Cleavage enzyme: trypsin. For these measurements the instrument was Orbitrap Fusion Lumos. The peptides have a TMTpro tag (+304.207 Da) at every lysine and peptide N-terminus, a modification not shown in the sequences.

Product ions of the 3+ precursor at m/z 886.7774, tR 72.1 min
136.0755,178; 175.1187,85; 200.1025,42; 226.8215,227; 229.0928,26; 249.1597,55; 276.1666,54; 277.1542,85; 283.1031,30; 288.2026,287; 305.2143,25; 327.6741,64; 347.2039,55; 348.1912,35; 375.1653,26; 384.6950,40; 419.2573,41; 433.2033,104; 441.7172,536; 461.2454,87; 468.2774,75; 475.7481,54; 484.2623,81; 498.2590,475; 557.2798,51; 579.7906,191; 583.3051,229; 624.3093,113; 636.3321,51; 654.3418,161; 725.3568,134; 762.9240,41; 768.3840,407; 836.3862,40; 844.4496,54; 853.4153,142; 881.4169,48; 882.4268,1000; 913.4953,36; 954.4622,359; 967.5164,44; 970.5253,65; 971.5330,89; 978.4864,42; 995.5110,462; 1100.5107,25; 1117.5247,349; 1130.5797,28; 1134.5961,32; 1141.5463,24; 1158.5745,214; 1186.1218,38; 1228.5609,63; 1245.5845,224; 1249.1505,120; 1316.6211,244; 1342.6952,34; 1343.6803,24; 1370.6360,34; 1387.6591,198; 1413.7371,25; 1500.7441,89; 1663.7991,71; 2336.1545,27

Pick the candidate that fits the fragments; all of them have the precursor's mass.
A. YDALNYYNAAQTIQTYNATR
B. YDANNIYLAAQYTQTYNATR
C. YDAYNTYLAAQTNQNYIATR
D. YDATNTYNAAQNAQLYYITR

Answer B: YDANNIYLAAQYTQTYNATR. Matched b and y fragment ions: 10 for A, 23 for B, 6 for C and 5 for D.

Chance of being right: 99%
Peak annotations: Imm-Y = 136.0755, y1 = 175.1187, int AQ = 200.1025, int NN = 229.0928, int IY-CO = 249.1597, y2 = 276.1666, int IY = 277.1542, whole tag = 305.2143, y3 = 347.2039, int YLA = 348.1912, y4 = 461.2454, b1 = 468.2774, b2 = 583.3051, y5 = 624.3093, b3-H2O = 636.3321, b3 = 654.3418, y6 = 725.3568, b4 = 768.3840, y7-NH3 = 836.3862, y7 = 853.4153, b5 = 882.4268, y8 = 954.4622, a6 = 967.5164, b6-NH3 = 978.4864, b6 = 995.5110, y9 = 1117.5247, a7 = 1130.5797, b7-NH3 = 1141.5463, b7 = 1158.5745, y10-NH3 = 1228.5609, y10 = 1245.5845, y11 = 1316.6211, b9 = 1342.6952, y12-NH3 = 1370.6360, y12 = 1387.6591, b10 = 1413.7371, y13 = 1500.7441, y14 = 1663.7991